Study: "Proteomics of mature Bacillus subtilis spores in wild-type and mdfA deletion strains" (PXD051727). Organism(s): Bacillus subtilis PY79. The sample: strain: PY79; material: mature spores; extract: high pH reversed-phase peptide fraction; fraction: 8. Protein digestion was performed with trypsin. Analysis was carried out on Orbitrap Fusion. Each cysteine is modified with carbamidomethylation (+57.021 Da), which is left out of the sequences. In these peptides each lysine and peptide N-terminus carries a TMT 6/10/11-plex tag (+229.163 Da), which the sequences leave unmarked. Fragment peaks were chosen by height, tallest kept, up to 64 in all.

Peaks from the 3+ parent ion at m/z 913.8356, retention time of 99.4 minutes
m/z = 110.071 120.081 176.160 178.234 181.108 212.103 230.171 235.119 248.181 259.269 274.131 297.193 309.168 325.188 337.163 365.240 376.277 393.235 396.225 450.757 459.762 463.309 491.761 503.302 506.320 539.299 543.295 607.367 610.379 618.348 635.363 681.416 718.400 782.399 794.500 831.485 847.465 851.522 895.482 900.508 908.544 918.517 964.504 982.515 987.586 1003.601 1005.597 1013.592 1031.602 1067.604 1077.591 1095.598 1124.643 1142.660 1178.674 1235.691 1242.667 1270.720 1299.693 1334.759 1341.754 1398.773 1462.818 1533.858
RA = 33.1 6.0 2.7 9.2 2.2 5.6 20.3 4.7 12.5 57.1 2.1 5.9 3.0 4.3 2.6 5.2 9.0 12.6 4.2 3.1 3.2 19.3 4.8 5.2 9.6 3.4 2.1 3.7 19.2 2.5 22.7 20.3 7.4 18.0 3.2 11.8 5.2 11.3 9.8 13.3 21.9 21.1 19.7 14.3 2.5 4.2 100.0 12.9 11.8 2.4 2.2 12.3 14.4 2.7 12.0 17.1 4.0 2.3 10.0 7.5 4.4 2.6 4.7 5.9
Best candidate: YLEM[Oxidation]LSLFGVAGAHPGGLAFSK
Probability: 99%
Molecular formula: C122[13C]8H201N27[15N]2O33S
Cleavages seen: 20 of 21
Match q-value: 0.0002
Protein: Uncharacterized methyltransferase YodH (yodH, O34954)
Neutral mass: 2738.485 Da
Assigned peaks: y(8) (1005.597), imm(H) (110.071), b(3) (635.363), y(7) (908.544), b(6)-CH4SO (918.517), intact tag (230.171), y(4) (681.416), b(6)-H2O (964.504), y(2) (463.309), y(3) (610.379), b(4) (782.399), b(9)-CH4SO (1235.691), y(9)-H2O (1124.643), b(6) (982.515), b(1) (393.235), b(7) (1095.598), b(8)-CH4SO (1178.674), b(5)-CH4SO (831.485), b(7)-CH4SO (1031.602), y(6) (851.522), b(9) (1299.693), b(5) (895.482), b(2) (506.320), y(1) (376.277), b(10)-CH4SO (1334.759), b(4)-CH4SO (718.400), imm(F) (120.081), b(13)-CH4SO (1533.858), PGG internal (212.103), a(1) (365.240), y(8)++ (503.302), b(12)-CH4SO (1462.818), HP internal (235.119), y(12) (1341.754), PGGL internal (325.188), PGGLA internal (396.225), b(8) (1242.667), a(3) (607.367), y(5) (794.500), y(9) (1142.660), AGAH internal (337.163), y(8)-H2O (987.586), a(7) (1067.604), y(11) (1270.720), b(7)-H2O (1077.591), PGGLAF internal (543.295)